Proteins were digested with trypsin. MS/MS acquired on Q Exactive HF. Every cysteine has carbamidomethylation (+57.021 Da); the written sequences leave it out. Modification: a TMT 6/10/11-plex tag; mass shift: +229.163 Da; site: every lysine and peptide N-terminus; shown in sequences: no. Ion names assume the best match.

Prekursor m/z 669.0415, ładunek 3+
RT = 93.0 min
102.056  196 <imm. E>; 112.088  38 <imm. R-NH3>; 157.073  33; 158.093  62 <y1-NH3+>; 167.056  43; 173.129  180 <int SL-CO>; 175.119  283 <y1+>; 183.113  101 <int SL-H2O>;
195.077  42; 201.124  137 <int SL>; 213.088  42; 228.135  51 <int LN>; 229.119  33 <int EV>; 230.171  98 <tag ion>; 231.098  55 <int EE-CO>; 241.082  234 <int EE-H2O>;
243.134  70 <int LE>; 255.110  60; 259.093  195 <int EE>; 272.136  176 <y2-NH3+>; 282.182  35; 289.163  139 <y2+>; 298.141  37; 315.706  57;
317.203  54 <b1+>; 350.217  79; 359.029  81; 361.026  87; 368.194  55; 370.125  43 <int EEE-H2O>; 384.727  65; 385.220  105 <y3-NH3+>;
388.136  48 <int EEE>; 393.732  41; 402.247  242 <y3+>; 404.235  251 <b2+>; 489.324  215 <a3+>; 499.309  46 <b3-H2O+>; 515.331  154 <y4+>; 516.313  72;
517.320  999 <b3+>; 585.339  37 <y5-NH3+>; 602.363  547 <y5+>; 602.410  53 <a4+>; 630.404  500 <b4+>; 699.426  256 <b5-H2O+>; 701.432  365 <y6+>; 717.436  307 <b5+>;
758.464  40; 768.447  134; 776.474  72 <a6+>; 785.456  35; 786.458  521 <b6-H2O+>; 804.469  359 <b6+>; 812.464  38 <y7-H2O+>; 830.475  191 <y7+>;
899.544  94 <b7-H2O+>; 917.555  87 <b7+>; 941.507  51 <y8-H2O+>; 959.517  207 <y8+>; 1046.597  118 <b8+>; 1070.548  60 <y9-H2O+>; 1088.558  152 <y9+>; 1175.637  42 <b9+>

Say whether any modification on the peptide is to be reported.
No modification to report.

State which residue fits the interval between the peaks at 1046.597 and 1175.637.
The match is glutamate (E): gap 129.040, residue mass 129.043.

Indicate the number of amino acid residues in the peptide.
Residues: 16.

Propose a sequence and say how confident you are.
{"SSLISSLEEEVSILNR": 0.99}

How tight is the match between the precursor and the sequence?
The computed m/z is 669.0387; the error is therefore +4.2 ppm.

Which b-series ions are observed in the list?
b1, b2, b3, b4, b5, b6, b7, b8 and b9.

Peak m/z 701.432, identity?
Peak at m/z 701.432, assigned y6+: the last 6 residues (VSILNR), charge 1+.

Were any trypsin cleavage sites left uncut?
None were missed.